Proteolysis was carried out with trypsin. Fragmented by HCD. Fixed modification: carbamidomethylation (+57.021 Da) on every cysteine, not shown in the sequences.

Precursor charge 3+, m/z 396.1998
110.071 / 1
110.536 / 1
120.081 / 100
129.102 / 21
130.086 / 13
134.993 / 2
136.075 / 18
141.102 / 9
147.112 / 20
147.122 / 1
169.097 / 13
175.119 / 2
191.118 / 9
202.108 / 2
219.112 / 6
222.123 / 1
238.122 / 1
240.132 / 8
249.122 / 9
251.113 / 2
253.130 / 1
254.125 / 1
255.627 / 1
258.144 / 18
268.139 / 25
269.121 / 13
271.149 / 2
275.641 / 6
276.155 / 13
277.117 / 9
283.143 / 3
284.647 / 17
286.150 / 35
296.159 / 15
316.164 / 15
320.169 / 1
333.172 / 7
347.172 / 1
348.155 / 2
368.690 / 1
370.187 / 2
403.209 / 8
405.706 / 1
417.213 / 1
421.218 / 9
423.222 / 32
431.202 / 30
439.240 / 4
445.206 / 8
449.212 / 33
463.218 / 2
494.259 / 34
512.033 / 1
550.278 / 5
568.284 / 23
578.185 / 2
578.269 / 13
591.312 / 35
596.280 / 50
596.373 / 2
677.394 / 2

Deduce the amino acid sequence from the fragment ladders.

The precursor ion (m/z 396.1998, charge 3+) has a neutral mass of 1185.578 Da.

y series | from C-terminus | start H2O + H+ (19.018):
y1 147.112: +128.094 = K
y2 276.155: +129.043 = E
y3 423.222: +147.067 = F
y4 494.259: +71.037 = A
y5 591.312: +97.053 = P
Subtracting the last y ion from MH+: 595.27 = residues not identified by this step

We read the b series from the N-terminus, starting from a proton (1.007):
b2 286.150: +285.143 = a gap, perhaps E + R, or V + W
b3 449.212: +163.062 = Y
b4 596.280: +147.068 = F

Sequence with mass gaps: [gap 285.143]YFPAFEK.

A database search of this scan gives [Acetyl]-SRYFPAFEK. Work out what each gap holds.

285.143 = [Acetyl]-SR (calculated 285.144)
The peptide's calculated mass is 1185.582 Da.

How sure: 0.99
Fragment assignments: 147.112: y1, 276.155: y2, 423.222: y3, 494.259: y4, 591.312: y5, 296.159: y5++, 286.150: b2, 449.212: b3, 596.280: b4, 347.172: b5++, 129.102: y1-H2O, 130.086: y1-NH3, 258.144: y2-H2O, 268.139: b2-H2O, 269.121: b2-NH3, 431.202: b3-H2O, 578.269: b4-H2O, 421.218: a3, 568.284: a4, 141.102: int. PA-CO, 169.097: int. PA, 191.118: int. AF-CO, 219.112: int. AF, 249.122: int. FE-CO, 277.117: int. FE, 316.164: int. FPA, 320.169: int. RY, 348.155: int. AFE, 445.206: int. PAFE, 120.081: immonium F, 136.075: immonium Y